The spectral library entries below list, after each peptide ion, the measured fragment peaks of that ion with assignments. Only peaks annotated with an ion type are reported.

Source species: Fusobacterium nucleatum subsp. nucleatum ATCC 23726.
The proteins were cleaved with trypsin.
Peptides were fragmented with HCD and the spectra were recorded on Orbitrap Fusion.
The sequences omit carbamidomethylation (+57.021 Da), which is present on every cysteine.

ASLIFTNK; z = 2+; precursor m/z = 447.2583
120.08	21	imm(F)
129.10	52	y_1-H2O
130.09	9	y_1-NH3
131.08	37	a_2
141.07	7	b_2-H2O
147.11	23	y_1
159.08	31	b_2
173.13	35	internal SL-CO
183.11	3	internal SL-H2O
188.10	1	internal TN-CO
198.09	2	internal TN-H2O
199.18	43	internal LI-CO
201.12	16	internal SL
216.10	8	internal TN
221.13	9	internal FT-CO
227.18	17	internal LI
231.11	7	internal FT-H2O
243.14	10	y_2-H2O
244.13	23	y_2-NH3
249.12	11	internal FT
254.15	51	b_3-H2O
261.16	84	y_2
272.16	9	b_3
296.20	3	internal SLI-H2O
311.68	1	y_5^2
314.21	6	internal SLI
344.20	12	y_3-H2O
362.21	77	y_3
476.26	3	internal IFTN
491.26	20	y_4-H2O
509.27	100	y_4
604.34	6	y_5-H2O
622.36	49	y_5
735.44	13	y_6
804.46	2	y_7-H2O
805.46	2	y_7-H2O isotope
822.47	7	y_7
Est. probability: 99%

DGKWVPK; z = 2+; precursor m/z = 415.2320
88.04	4	a_1
101.11	5	imm(K)
129.10	100	y_1-H2O
130.09	15	y_1-NH3
145.06	3	a_2
147.11	34	y_1
159.09	6	imm(W)
169.13	1	internal VP-CO
173.06	2	b_2
186.12	13	internal GK
197.13	2	internal VP
226.16	21	y_2-H2O
244.17	97	y_2
258.16	8	internal WV-CO
283.14	16	b_3-H2O
286.16	5	internal WV
301.15	14	b_3
320.70	2	y_5-NH3^2
329.21	2	y_5^2
343.24	7	y_3
357.72	6	y_6^2
372.21	5	internal GKW
459.24	6	a_4
469.22	10	b_4-H2O
487.23	31	b_4
529.32	9	y_4
558.31	7	a_5
568.30	3	b_5-H2O
569.28	2	b_5-NH3
586.30	21	b_5
657.41	2	y_5
683.36	1	b_6
Est. probability: 99%

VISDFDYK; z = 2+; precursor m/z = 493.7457
120.08	77	imm(F)
129.10	71	y_1-H2O
130.09	26	y_1-NH3
136.08	50	imm(Y)
147.11	54	y_1
185.16	100	a_2
213.16	15	b_2
292.17	6	y_2-H2O
310.18	63	y_2
425.20	12	y_3
465.17	31	internal SDFD
572.27	15	y_4
774.33	54	y_6
Est. probability: 99%